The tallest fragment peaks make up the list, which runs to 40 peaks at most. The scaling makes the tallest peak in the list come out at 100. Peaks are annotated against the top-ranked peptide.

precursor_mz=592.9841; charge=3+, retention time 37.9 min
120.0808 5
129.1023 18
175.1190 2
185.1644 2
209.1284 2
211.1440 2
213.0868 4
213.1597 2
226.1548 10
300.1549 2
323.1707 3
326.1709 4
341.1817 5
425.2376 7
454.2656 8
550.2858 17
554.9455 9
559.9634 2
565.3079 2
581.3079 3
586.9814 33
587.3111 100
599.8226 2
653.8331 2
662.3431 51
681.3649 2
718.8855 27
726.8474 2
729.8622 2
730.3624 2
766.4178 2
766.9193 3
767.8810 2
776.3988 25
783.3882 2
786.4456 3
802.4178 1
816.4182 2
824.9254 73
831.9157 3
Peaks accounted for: 175.1190: y1 +R; 425.2376: y7++; 662.3431: y11++; 718.8855: y12++ +I; 776.3988: y13++ +D; 824.9254: y14++ +P; 550.2858: y14+++; 226.1548: b2 +KP; 341.1817: b3 +D; 454.2656: b4 +I; 653.8331: y11-NH3++; 767.8810: y13-NH3++; 816.4182: y14-NH3++; 209.1284: b2-NH3; 323.1707: b3-H2O; 586.9814: parent-H2O+++; 587.3111: parent-NH3+++; 211.1440: internal IP; 213.0868: internal PD; 300.1549: internal EGL; 326.1709: internal PDI; 120.0808: imm(F)
Peptide: KPDIPTFEGLSFRNR, probable, 90%
Modifications: none
Formula: C80H125N23O23
Residues the ladder does not order: P5-E8, G9-N14

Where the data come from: Recorded for this sample: run type: standard. Ions fragmented via HCD. No biological sample was used; the peptides were synthesised.